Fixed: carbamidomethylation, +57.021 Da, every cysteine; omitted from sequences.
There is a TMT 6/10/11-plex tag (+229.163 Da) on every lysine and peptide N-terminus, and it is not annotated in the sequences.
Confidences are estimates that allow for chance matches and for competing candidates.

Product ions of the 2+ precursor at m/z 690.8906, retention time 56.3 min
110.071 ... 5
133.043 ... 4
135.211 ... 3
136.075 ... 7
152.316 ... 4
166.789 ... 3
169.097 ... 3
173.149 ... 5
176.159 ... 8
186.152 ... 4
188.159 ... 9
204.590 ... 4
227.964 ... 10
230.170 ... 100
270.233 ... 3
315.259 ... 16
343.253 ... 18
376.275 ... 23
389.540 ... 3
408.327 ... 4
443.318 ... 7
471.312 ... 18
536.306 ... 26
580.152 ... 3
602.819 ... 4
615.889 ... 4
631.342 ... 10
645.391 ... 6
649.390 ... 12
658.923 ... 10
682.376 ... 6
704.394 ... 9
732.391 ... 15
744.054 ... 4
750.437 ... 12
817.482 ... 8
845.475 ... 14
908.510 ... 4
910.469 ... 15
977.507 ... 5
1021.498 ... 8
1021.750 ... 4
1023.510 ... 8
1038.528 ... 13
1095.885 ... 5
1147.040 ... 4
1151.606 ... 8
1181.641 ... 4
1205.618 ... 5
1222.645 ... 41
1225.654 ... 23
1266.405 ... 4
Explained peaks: 376.275 (y1 +K), 536.306 (y2 +C), 649.390 (y3 +L), 750.437 (y4 +T), 910.469 (y5 +C), 1038.528 (y6 +Q), 343.253 (b1 +L), 471.312 (b2 +Q), 631.342 (b3 +C), 732.391 (b4 +T), 845.475 (b5 +L), 1021.498 (y6-NH3), 315.259 (a1), 443.318 (a2), 704.394 (a4), 817.482 (a5), 682.376 (parent-NH3++), 133.043 (imm C(cam)), 230.170 (intact tag)
Top candidate: LQCTLCK (prob. 99%)
Calculated monoisotopic mass: 1379.7671 Da
Precursor mass error: -0.3 ppm
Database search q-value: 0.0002
Protein match: Zinc finger protein indra (indra, Q8IRH5)
Species: Drosophila melanogaster
Order taken from the database: none

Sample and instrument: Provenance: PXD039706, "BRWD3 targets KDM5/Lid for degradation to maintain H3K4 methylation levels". Origin (species): Drosophila melanogaster. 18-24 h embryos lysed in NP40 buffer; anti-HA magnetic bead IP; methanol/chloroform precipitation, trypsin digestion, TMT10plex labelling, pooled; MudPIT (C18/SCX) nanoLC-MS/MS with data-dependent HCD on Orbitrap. Sample details: material: embryos; time: 18-24 h after egg laying; extract: anti-HA immunoprecipitation; mixed conditions: BRWD3-HA IP and Oregon-R control IP, 3 replicates each. Digestion of the proteins employed trypsin. These are HCD spectra acquired on Orbitrap Fusion.